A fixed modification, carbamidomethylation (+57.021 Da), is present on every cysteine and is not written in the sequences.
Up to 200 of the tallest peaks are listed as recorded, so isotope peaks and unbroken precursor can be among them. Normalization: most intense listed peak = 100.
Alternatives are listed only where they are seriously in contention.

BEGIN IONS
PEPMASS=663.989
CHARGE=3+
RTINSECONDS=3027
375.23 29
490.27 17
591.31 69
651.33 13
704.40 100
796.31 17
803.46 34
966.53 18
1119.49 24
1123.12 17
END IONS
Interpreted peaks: y6 at 704.40, y5 at 591.31, y7 at 803.46, y8 at 966.53, y4 at 490.27, b6 at 796.31
Hits:
1. ENFFEEIDYVITDTVR (prob. 90%)
Cleavages seen: 6 of 15 | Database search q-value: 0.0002 | Stretches of unproven order: E1-E6, I7-D8, D13-R16

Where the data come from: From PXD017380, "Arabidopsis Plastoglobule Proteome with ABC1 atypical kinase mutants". The sample material stems from Arabidopsis thaliana. Experimental condition: strain: Col-0; time: 2.5 weeks growth; medium: soil, 16 hour photoperiod. The proteins underwent trypsin digestion. Spectrometer: Q Exactive.